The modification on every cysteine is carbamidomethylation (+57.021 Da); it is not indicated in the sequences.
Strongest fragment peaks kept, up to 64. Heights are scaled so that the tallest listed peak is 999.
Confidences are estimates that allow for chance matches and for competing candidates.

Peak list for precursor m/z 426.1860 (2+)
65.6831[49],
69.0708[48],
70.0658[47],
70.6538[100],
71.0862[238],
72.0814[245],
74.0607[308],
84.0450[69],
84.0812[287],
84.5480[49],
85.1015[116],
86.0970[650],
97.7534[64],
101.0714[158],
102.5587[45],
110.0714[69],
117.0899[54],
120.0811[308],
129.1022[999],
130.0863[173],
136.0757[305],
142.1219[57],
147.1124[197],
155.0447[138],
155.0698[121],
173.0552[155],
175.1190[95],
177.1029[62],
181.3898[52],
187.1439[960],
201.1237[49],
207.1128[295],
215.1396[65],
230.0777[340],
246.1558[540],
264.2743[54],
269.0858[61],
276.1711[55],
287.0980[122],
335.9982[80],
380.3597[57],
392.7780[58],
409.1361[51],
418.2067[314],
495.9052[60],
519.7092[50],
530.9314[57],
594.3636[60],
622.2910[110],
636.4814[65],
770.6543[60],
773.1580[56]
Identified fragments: imm(F) (120.0811), b2-H2O+ (155.0447), b2+ (173.0552), y1+ (175.1190), b3+ (230.0777), y2+ (246.1558), b4-H2O+ (269.0858), b4+ (287.0980), y4+ (418.2067), y6+ (622.2910)
Sequence: [Formyl]-SGGGFGDAR
Confidence in the match: strong, 85%
Modified residues: formylation on the N-terminus; Chemical formula: C34H50N12O14; Theoretical neutral mass: 850.3569 Da; Error: +0.6 ppm; Cleavages seen: 6 of 8; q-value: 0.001; Protein match: TonB-dependent Receptor Plug Domain (SAMN05444388_10978, A0A1M5S0F2); Residues: 159-167; Observed mass: 850.357 Da

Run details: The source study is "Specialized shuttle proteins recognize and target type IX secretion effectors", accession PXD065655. The origin of the sample is Flavobacterium johnsoniae. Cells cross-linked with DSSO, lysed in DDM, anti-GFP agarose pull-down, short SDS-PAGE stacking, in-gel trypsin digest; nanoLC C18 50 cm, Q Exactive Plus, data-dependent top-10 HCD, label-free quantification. Experimental condition: strain: CJ1827 (streptomycin-resistant derivative of ATCC 17061); material: cell lysate; medium: Casitone Yeast Extract (CYE); extract: anti-GFP co-immunoprecipitation after DSSO cross-linking. Protease: trypsin. Data were collected on Q Exactive Plus. Charge deconvolution was applied to those fragments whose charge was readable.